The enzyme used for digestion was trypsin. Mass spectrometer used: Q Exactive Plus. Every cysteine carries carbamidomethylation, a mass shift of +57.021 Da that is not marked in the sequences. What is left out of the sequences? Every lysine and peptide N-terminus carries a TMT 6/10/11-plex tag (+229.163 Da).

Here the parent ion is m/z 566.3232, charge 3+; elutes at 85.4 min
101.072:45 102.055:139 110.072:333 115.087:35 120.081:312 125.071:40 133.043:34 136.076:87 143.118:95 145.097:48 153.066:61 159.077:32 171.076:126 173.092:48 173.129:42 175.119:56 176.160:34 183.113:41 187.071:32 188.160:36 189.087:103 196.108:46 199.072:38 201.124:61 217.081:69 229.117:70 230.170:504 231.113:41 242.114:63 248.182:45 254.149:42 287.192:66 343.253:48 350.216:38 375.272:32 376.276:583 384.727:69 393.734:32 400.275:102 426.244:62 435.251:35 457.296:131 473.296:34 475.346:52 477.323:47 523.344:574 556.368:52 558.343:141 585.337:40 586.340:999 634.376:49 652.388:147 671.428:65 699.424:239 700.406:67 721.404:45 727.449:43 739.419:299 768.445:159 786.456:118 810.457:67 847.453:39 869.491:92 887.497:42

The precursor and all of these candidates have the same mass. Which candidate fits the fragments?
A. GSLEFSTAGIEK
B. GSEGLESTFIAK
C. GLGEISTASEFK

The answer is C, GLGEISTASEFK.

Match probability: 0.99
Labelled peaks: E immonium 102.055; F immonium 120.081; int. TA-28 145.097; int. AS 159.077; int. ST-18 171.076; int. TA 173.092; int. IS-28 173.129; int. IS-18 183.113; int. GE 187.071; int. ST 189.087; int. SE-18 199.072; int. IS 201.124; int. SE 217.081; tag ion 230.170; b1 287.192; y1 376.276; b2 400.275; b3 457.296; y2 523.344; a4 558.343; b4 586.340; y3-18 634.376; y3 652.388; a5 671.428; b5 699.424; y4-18 721.404; y4 739.419; b6-18 768.445; b6 786.456; y5 810.457; b7-18 869.491; b7 887.497